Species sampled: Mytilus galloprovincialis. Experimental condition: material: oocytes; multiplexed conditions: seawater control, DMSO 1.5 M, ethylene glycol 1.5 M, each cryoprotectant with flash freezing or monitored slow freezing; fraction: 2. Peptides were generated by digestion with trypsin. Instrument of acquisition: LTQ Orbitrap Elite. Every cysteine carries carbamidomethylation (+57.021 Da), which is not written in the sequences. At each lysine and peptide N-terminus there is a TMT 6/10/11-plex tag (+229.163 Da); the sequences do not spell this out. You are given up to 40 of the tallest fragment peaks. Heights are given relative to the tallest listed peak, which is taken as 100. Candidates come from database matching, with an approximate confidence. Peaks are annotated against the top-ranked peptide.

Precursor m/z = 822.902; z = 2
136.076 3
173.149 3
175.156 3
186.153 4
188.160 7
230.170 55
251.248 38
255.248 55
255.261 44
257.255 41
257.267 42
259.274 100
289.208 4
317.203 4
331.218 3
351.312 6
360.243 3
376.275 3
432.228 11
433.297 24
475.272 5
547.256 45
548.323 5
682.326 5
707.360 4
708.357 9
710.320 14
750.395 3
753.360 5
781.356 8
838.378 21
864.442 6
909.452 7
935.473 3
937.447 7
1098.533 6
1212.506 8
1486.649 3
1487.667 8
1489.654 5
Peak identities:
376.275  y1 +K
433.297  y2 +G
548.323  y3 +D
708.357  y4 +C
864.442  y6 +GV
935.473  y7 +A
1098.533  y8 +Y
317.203  b1 +S
432.228  b2 +D
547.256  b3 +D
710.320  b4 +Y
781.356  b5 +A
838.378  b6 +G
937.447  b7 +V
1212.506  b9 +CD
289.208  a1
682.326  a4
753.360  a5
909.452  a7
136.076  immonium Y
230.170  cleaved tag
Hits:
#1 SDDYAGVCDGK: 99%
Modified residues: only the fixed ones; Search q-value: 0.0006; Source protein: GH18 domain-containing protein (MGAL_10B070135, A0A8B6HD15); Location: 372-382; Order not fixed by the main ion series: none